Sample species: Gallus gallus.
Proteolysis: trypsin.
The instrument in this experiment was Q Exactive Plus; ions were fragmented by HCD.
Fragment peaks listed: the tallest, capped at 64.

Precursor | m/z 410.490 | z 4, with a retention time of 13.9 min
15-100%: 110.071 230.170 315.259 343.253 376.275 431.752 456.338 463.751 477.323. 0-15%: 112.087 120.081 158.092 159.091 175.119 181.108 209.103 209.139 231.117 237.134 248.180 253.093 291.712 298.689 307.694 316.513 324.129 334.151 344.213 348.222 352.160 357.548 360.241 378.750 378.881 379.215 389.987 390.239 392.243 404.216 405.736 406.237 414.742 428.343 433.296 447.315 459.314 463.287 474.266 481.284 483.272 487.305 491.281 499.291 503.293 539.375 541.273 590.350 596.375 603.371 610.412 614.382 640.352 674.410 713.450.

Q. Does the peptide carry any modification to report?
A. Yes, report a TMT 6/10/11-plex tag on the N-terminus, oxidation on M3 and a TMT 6/10/11-plex tag on K10.

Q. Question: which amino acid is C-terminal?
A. Residue: lysine (K).

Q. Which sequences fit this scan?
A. (tmt)-ILM(ox)AHDVHTK(tmt)
Confidence: confident, 99%
Alternative assignments: none close

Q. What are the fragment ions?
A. 110.071 is immonium H; 376.275 is y1; 230.170 is tag ion; 477.323 is y2; 456.338 is b2; 343.253 is b1; 463.751 is b6^2+; 315.259 is a1; 298.689 is y3-18^2+; 539.375 is b3-64; 253.093 is int. HD; 610.412 is b4-64; 614.382 is y3; 406.237 is b5^2+; 405.736 is y5-18^2+; 483.272 is y6^2+; 209.103 is int. AH; 237.134 is int. VH; 603.371 is b3; 307.694 is y3^2+; 348.222 is y4-18^2+; 459.314 is y2-18; 324.129 is int. AHD; 596.375 is y3-18; 474.266 is y6-18^2+; 181.108 is int. AH-28; 352.160 is int. HDV; 414.742 is y5^2+; 713.450 is y4; 209.139 is int. VH-28; 428.343 is a2; 674.410 is b4